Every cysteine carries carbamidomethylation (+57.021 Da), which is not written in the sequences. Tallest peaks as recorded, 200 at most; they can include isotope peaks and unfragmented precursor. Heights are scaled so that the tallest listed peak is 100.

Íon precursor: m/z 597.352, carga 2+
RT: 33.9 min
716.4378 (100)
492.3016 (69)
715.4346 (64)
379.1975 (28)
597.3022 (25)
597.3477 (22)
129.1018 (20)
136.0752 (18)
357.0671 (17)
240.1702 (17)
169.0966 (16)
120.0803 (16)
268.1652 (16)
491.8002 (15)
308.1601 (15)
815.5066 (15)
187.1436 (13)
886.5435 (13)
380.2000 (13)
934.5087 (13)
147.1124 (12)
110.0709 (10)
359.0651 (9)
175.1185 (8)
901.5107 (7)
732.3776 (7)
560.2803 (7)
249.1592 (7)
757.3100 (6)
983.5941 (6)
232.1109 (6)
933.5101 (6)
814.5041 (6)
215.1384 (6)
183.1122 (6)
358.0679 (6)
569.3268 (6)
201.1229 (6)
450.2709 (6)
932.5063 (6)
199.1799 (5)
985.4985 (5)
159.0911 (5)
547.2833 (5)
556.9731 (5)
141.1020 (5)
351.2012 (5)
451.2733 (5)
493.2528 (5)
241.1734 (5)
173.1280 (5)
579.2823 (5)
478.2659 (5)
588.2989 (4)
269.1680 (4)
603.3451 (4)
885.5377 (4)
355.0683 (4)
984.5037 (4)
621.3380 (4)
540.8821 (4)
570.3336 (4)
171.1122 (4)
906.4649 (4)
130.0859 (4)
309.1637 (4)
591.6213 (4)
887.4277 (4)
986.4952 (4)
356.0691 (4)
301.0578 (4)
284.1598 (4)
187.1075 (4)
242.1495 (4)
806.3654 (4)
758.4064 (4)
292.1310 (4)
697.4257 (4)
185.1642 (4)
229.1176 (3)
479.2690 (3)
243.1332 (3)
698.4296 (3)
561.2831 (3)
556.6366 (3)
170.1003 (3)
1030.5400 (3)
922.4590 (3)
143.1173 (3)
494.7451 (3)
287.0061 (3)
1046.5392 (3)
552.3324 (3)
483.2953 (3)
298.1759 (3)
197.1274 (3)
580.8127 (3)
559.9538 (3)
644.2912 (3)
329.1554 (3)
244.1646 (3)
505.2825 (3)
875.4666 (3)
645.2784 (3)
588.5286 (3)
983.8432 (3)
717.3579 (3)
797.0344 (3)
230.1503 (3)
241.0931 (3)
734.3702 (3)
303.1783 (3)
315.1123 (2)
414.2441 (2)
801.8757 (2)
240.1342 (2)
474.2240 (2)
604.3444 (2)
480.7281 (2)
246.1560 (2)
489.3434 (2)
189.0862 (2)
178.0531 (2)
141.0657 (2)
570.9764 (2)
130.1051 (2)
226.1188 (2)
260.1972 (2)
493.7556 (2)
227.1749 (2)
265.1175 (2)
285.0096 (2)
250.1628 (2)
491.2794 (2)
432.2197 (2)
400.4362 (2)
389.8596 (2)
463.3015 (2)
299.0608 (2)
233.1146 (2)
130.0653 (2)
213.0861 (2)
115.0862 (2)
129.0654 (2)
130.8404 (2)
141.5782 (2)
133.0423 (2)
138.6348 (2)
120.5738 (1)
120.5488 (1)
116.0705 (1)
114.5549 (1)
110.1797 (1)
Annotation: 147.1124 is y1 +K, 260.1972 is y2 +L, 478.2659 is y4 +AM(ox), 603.3451 is b5, 716.4378 is b6 +L, 934.5087 is b8 +AM(ox), 129.1018 is y1-H2O, 130.0859 is y1-NH3, 983.5941 is b9-CH4SO, 597.3477 is parent^2, 120.0803 is immonium F, 130.1051 is y1-H2O isotope, 604.3444 is b5 isotope
Sequence: KVVEFLAM(ox)LK
Estimated probability: 85%
Matched intensity: 21%; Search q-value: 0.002; Protein match: Melanoma-associated antigen C1 (MAGEC1, O60732); Location: 1083-1092; Protein's organism: Homo sapiens

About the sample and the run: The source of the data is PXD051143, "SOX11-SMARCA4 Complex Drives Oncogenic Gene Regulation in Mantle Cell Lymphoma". Sample: Homo sapiens. The digesting enzyme was trypsin. Instrument: Orbitrap Fusion Lumos, HCD.